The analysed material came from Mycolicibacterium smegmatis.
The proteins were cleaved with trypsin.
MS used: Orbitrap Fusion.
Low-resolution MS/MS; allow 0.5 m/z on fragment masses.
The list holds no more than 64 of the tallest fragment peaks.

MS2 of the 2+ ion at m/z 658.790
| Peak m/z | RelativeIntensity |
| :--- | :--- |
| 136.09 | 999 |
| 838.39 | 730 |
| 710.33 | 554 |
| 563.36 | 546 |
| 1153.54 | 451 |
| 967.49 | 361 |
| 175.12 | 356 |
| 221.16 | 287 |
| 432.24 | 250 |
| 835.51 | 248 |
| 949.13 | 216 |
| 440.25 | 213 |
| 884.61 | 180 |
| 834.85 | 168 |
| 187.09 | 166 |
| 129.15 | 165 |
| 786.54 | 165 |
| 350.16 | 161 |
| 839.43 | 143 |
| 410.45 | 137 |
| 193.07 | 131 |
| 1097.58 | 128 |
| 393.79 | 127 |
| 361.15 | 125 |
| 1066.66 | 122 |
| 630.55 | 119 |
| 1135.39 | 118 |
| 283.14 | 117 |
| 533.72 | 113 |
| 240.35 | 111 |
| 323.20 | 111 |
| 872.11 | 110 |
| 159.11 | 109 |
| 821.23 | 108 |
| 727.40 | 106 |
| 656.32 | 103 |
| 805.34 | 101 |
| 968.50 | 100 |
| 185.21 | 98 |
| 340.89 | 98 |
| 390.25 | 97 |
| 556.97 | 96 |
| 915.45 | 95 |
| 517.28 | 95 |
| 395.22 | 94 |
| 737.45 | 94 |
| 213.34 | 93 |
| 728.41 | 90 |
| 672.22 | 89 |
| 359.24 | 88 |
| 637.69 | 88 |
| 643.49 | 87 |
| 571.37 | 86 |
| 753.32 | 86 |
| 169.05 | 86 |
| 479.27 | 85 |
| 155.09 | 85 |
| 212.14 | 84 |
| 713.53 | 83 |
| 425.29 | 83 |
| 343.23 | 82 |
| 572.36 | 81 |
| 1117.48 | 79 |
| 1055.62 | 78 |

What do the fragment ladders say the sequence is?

The precursor ion (m/z 658.790, charge 2+) has a neutral mass of 1315.565 Da.

y ladder from the C-terminus, baseline water + proton = 19.018:
y1 175.12: +156.10 = R
y2 361.15: +186.03 = W
y3 432.24: +71.09 = A
y4 563.36: +131.12 = M
y5 710.33: +146.97 = F
y6 838.39: +128.06 = K/Q
y7 967.49: +129.10 = E
y 1153.54: +186.05 = possibly W, or A + D, or E + G, or S + V
The gap from the last y ion to the whole peptide (MH+) is 163.03, which corresponds to Y

b ladder (N-terminus first), start = proton (1.007):
b2 221.16: +220.15 = possibly G + Y
b3 350.16: +129.00 = E
b4 479.27: +129.11 = E

Between the cleavages of b 221.16 and y 1153.54, by the precursor mass: 57.12 = G

Result: YGEEQFMAWR, 1315.566 Da (calculated). Caveat: nothing in these steps tells K from Q.

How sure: confident
Ion assignments:
* 838.39 = y6+
* 710.33 = y5+
* 563.36 = y4+
* 1153.54 = y9+
* 967.49 = y7+
* 175.12 = y1+
* 221.16 = b2+
* 432.24 = y3+
* 350.16 = b3+
* 839.43 = y6+ isotope
* 193.07 = a2+
* 361.15 = y2+
* 159.11 = immonium W
* 968.50 = y7+ isotope
* 479.27 = b4+
* 343.23 = y2-H2O+